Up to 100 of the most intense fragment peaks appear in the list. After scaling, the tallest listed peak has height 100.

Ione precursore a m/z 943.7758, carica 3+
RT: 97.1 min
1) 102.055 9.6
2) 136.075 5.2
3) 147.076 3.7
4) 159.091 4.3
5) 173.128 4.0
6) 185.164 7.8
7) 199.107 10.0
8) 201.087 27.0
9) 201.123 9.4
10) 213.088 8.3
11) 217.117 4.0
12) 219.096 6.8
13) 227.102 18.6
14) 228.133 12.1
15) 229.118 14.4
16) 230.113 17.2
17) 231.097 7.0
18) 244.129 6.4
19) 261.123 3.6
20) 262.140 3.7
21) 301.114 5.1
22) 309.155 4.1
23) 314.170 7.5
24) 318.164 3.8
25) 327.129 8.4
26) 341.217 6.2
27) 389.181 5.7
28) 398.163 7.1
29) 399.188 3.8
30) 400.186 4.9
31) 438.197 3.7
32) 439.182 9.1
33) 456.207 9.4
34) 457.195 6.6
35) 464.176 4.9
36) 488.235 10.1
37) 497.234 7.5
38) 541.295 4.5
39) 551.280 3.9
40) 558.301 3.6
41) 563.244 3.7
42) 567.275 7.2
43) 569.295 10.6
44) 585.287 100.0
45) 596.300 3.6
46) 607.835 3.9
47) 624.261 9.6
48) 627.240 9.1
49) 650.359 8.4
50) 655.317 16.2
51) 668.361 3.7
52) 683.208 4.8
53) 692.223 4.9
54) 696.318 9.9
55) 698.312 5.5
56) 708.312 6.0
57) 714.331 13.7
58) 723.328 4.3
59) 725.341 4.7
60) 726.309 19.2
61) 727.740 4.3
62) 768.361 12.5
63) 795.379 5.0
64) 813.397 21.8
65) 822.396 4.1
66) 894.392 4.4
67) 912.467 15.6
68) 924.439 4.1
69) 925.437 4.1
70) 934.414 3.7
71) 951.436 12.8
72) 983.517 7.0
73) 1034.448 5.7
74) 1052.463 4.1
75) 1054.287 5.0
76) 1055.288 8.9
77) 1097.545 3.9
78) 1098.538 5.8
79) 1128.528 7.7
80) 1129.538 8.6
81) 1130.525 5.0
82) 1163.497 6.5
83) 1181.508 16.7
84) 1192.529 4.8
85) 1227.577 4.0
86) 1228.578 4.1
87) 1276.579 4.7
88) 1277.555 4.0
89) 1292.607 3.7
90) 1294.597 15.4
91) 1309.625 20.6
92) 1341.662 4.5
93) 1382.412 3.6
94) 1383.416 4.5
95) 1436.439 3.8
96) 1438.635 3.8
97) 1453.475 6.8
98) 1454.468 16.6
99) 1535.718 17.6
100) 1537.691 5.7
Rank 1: VN[Deamidated]GQYYPAGTEIPEPDNAVVEPPEDK
Probability: 90%
Competing matches: VNGQ[Deamidated]YYPAGTEIPEPDNAVVEPPEDK [10%]
The fragments leave the site open.
Elemental formula: C125H185N29O46; Share of listed intensity explained: 63%; Backbone bonds with an ion: 15 of 25; Protein match: Phage protein (GXM18_17895, A0ABX6JED9); Protein's organism: Blautia producta; Measured neutral mass: 2828.306 Da
Peaks accounted for (first sequence): 262.140 -> y2, 488.235 -> y4, 585.287 -> y5, 714.331 -> y6, 813.397 -> y7, 912.467 -> y8, 1097.545 -> y10, 1309.625 -> y12, 655.317 -> y12^2, 1535.718 -> y14, 768.361 -> y14^2, 400.186 -> b4, 563.244 -> b5, 726.309 -> b6, 894.392 -> b8, 1052.463 -> b10, 1181.508 -> b11, 1294.597 -> b12, 567.275 -> y5-18, 696.318 -> y6-18, 795.379 -> y7-18, 1292.607 -> y12-17, 1034.448 -> b10-18, 1163.497 -> b11-18, 1276.579 -> b12-18, 1277.555 -> b12-17, 244.129 -> a3, 698.312 -> a6, 199.107 -> int. PE-28, 201.123 -> int. VE-28, 213.088 -> int. PD, 227.102 -> int. PE, 229.118 -> int. VE, 230.113 -> int. AGT, 231.097 -> int. TE, 261.123 -> int. YP, 301.114 -> int. N[Deamidated]GQ, 327.129 -> int. PDN, 389.181 -> int. YPAG, 439.182 -> int. PEPD, 456.207 -> int. PAGTE, 464.176 -> int. N[Deamidated]GQY, 497.234 -> int. PDNAV, 569.295 -> int. PAGTEI, 596.300 -> int. PDNAVV, 624.261 -> int. PEPDNA, 102.055 -> imm. E, 136.075 -> imm. Y

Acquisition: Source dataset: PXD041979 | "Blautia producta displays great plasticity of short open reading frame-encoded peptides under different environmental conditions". The sample is from Blautia producta ATCC 27340 = DSM 2950. These conditions combined YCFA or BHI medium, different pH values and supplements (yeast extract, short-chain fatty acids or LPS). Full proteomes and low-molecular-weight fractions (after acidic or basic depletion of large proteins) were analysed by bottom-up proteomics, and two conditions were also analysed by top-down proteomics. The sample: strain: DSM 2950; genome: CP039126; material: cells; time: exponential phase; medium: YCFA; extract: low-molecular-weight fraction, basic depletion (ACN/TEAB). The sample was digested using trypsin. Fragmented by HCD.